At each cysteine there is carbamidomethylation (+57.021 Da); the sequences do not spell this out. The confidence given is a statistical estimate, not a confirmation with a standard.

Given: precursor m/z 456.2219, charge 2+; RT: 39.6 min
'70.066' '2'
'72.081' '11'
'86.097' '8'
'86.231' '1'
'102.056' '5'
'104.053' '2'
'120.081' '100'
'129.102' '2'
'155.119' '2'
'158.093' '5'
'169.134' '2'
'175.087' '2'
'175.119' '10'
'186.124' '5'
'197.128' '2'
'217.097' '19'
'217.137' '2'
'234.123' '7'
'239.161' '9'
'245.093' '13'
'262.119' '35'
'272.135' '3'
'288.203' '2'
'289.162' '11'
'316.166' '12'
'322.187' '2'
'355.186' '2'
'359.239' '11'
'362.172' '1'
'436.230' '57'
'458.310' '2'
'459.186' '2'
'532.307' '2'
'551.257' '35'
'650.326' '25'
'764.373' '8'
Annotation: 72.08 is immonium V; 120.08 is immonium F; 158.09 is y1-NH3; 175.12 is y1; 234.12 is a2; 245.09 is b2-NH3; 262.12 is b2; 272.14 is y3-NH3; 289.16 is y3; 362.17 is int. VDF; 436.23 is y4; 459.19 is b4-NH3; 551.26 is y5; 650.33 is y6; 764.37 is y7
Assignment: FNVDFGGR [99%]
Mods: none
Formula: C41H58N12O12
Monoisotopic mass: 910.4297 Da
Error: -0.5 ppm
Share of listed intensity explained: 77%
Bonds covered: 6 of 7
Measured neutral mass: 910.429 Da
Stretches of unproven order: none

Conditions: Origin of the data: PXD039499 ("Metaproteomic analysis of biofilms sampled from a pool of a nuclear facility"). Sample conditions: organism: biofilm bacterial community (Sphingomonas, Caulobacter, Acidovorax); material: biofilm scraped from pool wall; setting: storage pool for radioactive materials in a nuclear facility. Protein cleavage by trypsin. Analysis was carried out on Q Exactive HF.